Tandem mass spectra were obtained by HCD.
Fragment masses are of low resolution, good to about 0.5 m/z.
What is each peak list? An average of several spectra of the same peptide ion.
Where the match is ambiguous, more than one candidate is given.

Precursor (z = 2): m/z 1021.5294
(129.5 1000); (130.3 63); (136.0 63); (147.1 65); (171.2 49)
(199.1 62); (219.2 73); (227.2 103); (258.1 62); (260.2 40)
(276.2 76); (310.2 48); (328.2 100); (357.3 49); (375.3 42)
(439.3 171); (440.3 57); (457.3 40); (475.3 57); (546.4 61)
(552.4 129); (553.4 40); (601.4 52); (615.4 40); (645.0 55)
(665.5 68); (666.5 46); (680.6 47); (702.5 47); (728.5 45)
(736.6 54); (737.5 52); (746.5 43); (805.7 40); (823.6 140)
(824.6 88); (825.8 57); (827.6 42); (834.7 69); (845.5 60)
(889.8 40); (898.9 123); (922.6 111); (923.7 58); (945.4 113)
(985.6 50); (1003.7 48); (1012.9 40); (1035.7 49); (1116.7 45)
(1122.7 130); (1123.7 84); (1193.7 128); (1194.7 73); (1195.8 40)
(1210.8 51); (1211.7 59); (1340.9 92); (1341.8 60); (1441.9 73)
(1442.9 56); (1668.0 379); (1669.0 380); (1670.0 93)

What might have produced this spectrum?
DMKPETFASLVSALLYEK
ID confidence: 99%

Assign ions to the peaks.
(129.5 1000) unassigned; (130.3 63) unassigned; (136.0 63) imm(Y); (147.1 65) y1; (171.2 49) unassigned
(199.1 62) unassigned; (219.2 73) a2; (227.2 103) unassigned; (258.1 62) y2-H2O; (260.2 40) unassigned
(276.2 76) y2; (310.2 48) unassigned; (328.2 100) unassigned; (357.3 49) b3-H2O; (375.3 42) b3
(439.3 171) y3; (440.3 57) y3 isotope; (457.3 40) unassigned; (475.3 57) unassigned; (546.4 61) unassigned
(552.4 129) y4; (553.4 40) y4 isotope; (601.4 52) b5; (615.4 40) unassigned; (645.0 55) unassigned
(665.5 68) y5; (666.5 46) unassigned; (680.6 47) unassigned; (702.5 47) b6; (728.5 45) unassigned
(736.6 54) y6; (737.5 52) unassigned; (746.5 43) unassigned; (805.7 40) unassigned; (823.6 140) y7
(824.6 88) y7 isotope; (825.8 57) unassigned; (827.6 42) unassigned; (834.7 69) y15^2+; (845.5 60) unassigned
(889.8 40) unassigned; (898.9 123) y16^2+; (922.6 111) y8; (923.7 58) y8 isotope; (945.4 113) unassigned
(985.6 50) unassigned; (1003.7 48) unassigned; (1012.9 40) unassigned; (1035.7 49) y9; (1116.7 45) unassigned
(1122.7 130) y10; (1123.7 84) y10 isotope; (1193.7 128) y11; (1194.7 73) y11 isotope; (1195.8 40) unassigned
(1210.8 51) unassigned; (1211.7 59) unassigned; (1340.9 92) y12; (1341.8 60) y12 isotope; (1441.9 73) y13
(1442.9 56) y13 isotope; (1668.0 379) y15; (1669.0 380) y15 isotope; (1670.0 93) unassigned

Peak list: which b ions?
b3, b5 and b6.

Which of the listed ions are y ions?
y1, y2, y3, y4, y5, y6, y7, y8, y9, y10, y11, y12, y13, y15 and y16.

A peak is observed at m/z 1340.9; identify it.
m/z: 1340.9 | Ion: y12 | Description: the last 12 residues (FASLVSALLYEK), charge 1+